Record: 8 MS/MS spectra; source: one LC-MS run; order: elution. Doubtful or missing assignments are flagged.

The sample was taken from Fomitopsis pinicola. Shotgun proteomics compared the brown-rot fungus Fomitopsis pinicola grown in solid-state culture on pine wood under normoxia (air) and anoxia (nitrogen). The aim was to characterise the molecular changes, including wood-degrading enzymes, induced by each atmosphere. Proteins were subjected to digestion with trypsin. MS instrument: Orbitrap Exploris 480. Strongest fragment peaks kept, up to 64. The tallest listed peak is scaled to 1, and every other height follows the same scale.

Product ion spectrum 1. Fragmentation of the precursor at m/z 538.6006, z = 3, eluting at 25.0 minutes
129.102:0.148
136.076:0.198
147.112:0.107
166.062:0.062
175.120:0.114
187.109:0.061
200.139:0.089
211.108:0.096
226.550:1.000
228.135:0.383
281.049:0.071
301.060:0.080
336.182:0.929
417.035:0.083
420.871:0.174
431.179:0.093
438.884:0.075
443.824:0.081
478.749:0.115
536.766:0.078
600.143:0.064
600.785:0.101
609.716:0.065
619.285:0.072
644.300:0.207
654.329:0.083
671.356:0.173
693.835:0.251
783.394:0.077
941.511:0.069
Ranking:
1. VQVSEDVADPADRGR [probable]
Order taken from the database: V1-Q2, E5-D6, V7-D9, P10-G14
Explained peaks: 175.120 is y(1) | 187.109 is internal VS | 200.139 is a(2) | 211.108 is b(2)-NH3 | 228.135 is b(2) | 336.182 is y(6)(2+) | 431.179 is internal VSED | 478.749 is y(9)(2+) | 600.785 is y(11)(2+) | 644.300 is y(12)(2+) | 654.329 is y(6)-NH3 | 671.356 is y(6) | 693.835 is y(13)(2+)

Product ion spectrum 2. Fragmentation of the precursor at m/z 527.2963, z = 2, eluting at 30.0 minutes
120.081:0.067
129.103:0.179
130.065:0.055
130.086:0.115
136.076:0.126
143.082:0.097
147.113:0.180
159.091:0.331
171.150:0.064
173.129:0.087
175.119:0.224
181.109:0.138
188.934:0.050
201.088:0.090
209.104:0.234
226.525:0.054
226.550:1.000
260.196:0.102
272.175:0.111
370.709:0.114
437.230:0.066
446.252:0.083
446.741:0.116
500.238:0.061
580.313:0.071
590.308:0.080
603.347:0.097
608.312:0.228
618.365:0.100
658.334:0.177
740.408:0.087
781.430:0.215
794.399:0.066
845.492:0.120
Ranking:
1. HAGGATIWLK [probable]
Order taken from the database: H1-A2, G3-I7
Explained peaks: 129.103 is y(1)-H2O | 130.086 is y(1)-NH3 | 147.113 is y(1) | 159.091 is W immonium | 181.109 is a(2) | 209.104 is b(2) | 260.196 is y(2) | 590.308 is b(7)-H2O | 608.312 is b(7) | 794.399 is b(8) | 845.492 is y(8)

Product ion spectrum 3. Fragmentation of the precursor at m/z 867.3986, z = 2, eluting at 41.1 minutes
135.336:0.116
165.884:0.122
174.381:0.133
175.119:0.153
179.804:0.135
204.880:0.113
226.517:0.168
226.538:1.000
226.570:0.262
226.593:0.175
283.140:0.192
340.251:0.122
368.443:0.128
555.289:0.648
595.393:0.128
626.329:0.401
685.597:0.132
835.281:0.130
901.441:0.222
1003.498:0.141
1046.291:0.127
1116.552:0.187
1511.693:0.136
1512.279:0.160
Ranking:
1. GYDPGQNTFQAPPADR [probable]
Order taken from the database: G1-Q6, N7-T8, F9-Q10, P12-D15
Explained peaks: 175.119 is y(1) | 283.140 is internal PGQ | 555.289 is y(5) | 626.329 is y(6) | 901.441 is y(8) | 1116.552 is y(10)

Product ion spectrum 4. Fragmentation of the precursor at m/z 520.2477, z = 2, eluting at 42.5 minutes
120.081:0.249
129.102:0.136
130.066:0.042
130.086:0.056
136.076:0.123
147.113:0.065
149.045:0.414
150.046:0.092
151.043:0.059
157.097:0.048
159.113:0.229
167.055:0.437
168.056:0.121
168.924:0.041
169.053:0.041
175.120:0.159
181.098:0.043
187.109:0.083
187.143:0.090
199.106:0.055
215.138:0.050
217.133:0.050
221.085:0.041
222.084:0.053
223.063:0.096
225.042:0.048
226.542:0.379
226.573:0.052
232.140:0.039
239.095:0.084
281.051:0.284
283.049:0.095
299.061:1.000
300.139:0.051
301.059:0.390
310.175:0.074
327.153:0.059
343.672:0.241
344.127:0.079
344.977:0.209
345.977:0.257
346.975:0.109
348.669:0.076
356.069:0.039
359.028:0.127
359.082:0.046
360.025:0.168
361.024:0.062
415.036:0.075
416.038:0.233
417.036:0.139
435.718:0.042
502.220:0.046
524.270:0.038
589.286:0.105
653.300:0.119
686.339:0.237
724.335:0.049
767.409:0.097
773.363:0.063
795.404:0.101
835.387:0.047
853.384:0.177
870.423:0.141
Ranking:
1. SVEEAMFAR [probable]
Order taken from the database: S1-V2, E4-A5, M6-A8
Explained peaks: 120.081 is F immonium | 159.113 is a(2) | 175.120 is y(1) | 187.109 is b(2) | 524.270 is y(4) | 724.335 is y(6) | 835.387 is y(7)-H2O | 853.384 is y(7)

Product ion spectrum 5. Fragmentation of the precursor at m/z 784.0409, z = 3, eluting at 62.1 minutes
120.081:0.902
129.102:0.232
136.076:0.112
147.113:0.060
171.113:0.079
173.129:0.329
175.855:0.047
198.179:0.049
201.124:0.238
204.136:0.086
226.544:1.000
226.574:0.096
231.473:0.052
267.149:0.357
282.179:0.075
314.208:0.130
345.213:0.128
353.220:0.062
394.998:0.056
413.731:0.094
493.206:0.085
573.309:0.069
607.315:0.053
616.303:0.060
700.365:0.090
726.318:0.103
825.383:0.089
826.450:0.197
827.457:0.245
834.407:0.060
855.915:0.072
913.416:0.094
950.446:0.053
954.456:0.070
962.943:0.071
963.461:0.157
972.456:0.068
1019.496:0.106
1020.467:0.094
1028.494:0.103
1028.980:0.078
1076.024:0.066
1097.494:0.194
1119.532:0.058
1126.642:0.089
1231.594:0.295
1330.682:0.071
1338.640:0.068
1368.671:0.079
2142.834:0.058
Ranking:
1. FFGDDYKFVPGKDEVIC(cam)EGK [probable]
Order taken from the database: G3-F8, P10-D13, E14-I16, C17-E18
Explained peaks: 120.081 is F immonium | 129.102 is y(1)-H2O | 136.076 is Y immonium | 147.113 is y(1) | 204.136 is y(2) | 267.149 is a(2) | 493.206 is y(4) | 616.303 is y(11)(2+) | 834.407 is y(7) | 1019.496 is y(18)-H2O(2+) | 1020.467 is b(8) | 1028.494 is y(18)(2+) | 1119.532 is b(9) | 1231.594 is y(11) | 1330.682 is y(12)
Probably mixed in: SIILVDQDVAYYRDPNGSPTK [z=3] - 201.124 is b(2) | 314.208 is b(3) | 345.213 is y(3) | 700.365 is y(7) | 1368.671 is y(12)

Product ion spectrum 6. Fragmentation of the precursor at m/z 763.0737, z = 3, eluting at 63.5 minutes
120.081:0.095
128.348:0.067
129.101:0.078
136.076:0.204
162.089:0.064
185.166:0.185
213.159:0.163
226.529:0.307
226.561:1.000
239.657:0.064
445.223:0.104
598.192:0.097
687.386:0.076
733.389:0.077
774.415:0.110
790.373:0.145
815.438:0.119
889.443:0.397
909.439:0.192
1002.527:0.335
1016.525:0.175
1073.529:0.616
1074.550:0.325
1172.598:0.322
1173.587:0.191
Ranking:
1. SFSKGDPAVLIVGGGQSGLEAAAR [probable]
Order taken from the database: S1-A8, G14-Q16, G18-R24
Explained peaks: 120.081 is F immonium | 185.166 is internal VL-CO | 213.159 is internal VL | 445.223 is b(9)(2+) | 687.386 is y(7) | 774.415 is y(8) | 790.373 is b(8) | 889.443 is b(9) | 1002.527 is b(10) | 1016.525 is y(11) | 1073.529 is y(12) | 1172.598 is y(13)

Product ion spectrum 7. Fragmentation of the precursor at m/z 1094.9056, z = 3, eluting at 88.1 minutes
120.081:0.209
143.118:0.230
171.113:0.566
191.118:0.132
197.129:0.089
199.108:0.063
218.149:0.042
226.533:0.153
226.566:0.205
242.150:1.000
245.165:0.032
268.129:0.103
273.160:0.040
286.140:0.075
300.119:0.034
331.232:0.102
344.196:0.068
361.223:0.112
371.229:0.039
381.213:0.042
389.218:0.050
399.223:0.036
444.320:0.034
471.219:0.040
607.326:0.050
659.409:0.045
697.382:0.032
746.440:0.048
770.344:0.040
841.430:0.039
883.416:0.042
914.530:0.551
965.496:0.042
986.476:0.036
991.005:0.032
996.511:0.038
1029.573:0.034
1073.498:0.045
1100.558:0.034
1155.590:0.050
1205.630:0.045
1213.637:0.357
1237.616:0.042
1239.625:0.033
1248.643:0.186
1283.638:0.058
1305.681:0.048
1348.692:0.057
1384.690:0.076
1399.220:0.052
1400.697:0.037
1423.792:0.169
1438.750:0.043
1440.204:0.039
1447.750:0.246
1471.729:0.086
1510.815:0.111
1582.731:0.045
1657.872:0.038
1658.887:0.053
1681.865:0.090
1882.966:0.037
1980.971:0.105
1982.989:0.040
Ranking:
1. GIAFPTSISVNNTVSHFSPLPSDPASSQILAK [confident]
Order taken from the database: G1-I2, S7-I8, S9-V10, N11-H16, P19-L20, P21-S22, P24-A25, S27-Q28, A31-K32
Explained peaks: 120.081 is F immonium | 143.118 is a(2) | 171.113 is b(2) | 199.108 is internal PT | 218.149 is y(2) | 242.150 is b(3) | 268.129 is internal PTS-H2O | 286.140 is internal PTS | 300.119 is internal PSD | 331.232 is y(3) | 361.223 is a(4) | 389.218 is b(4) | 399.223 is internal PTSI | 444.320 is y(4) | 471.219 is internal PASSQ | 607.326 is y(12)(2+) | 659.409 is y(6) | 746.440 is y(7) | 914.530 is y(9) | 1029.573 is y(10) | 1155.590 is y(22)(2+) | 1213.637 is y(12) | 1239.625 is y(24)-H2O(2+) | 1248.643 is y(24)(2+) | 1348.692 is y(26)(2+) | 1384.690 is b(14)-NH3 | 1399.220 is y(27)(2+) | 1423.792 is y(14) | 1438.750 is y(28)-H2O(2+) | 1447.750 is y(28)(2+) | 1471.729 is b(15)-NH3 | 1510.815 is y(15) | 1657.872 is y(16) | 1658.887 is y(16) iso1

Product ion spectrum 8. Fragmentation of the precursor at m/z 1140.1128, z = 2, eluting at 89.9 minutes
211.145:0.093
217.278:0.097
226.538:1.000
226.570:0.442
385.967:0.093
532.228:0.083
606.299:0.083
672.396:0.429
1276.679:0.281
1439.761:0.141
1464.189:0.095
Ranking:
1. LSPLLTGSAYPSSSFVPESVLK [possible]
Explained peaks: 672.396 is y(6) | 1276.679 is y(12) | 1439.761 is y(13)